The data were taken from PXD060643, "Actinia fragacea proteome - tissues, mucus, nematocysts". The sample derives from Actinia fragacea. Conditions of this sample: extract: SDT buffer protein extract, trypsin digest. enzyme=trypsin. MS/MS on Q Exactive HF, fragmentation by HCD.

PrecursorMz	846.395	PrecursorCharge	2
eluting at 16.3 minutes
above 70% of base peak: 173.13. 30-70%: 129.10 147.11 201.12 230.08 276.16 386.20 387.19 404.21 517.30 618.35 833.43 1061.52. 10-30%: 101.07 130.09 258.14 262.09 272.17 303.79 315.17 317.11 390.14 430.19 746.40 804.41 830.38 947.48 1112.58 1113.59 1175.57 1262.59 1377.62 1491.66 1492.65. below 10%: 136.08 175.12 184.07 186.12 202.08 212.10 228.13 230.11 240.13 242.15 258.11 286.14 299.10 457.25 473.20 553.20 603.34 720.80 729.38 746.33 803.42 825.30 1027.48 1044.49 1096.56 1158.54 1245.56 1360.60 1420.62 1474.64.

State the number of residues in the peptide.
The peptide is 15 residues long.

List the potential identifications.
SLNDSNNNSQTLQEK (prob. 99%)

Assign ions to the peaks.
y1+	147.11
y2+	276.16
y3+	404.21
y4+	517.30
y5+	618.35
y6+	746.40
y7+	833.43
y8+	947.48
y9+	1061.52
y10+	1175.57
y11+	1262.59
y12+	1377.62
y13+	1491.66
y13++	746.33
b2+	201.12
b3+	315.17
b4+	430.19
y1-H2O+	129.10
y1-NH3+	130.09
y2-H2O+	258.14
y3-H2O+	386.20
y3-NH3+	387.19
y6-NH3+	729.38
y9-NH3+	1044.49
y10-NH3+	1158.54
y11-NH3+	1245.56
y12-NH3+	1360.60
y13-NH3+	1474.64
a2+	173.13
internal-SN-H2O	184.07
internal-SN	202.08
internal-QT-H2O	212.10
internal-LN	228.13
internal-ND	230.08
internal-QT	230.11
internal-LQ	242.15
internal-QE	258.11
internal-NDS-H2O	299.10
internal-NDS	317.11
immonium Q	101.07
y13+ M+1	1492.65

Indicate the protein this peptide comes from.
Rootletin-like isoform X1 (LOC116290534, A0A6P8HCS5, Actinia tenebrosa), residues 1793 to 1807.

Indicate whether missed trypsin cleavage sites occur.
None were missed.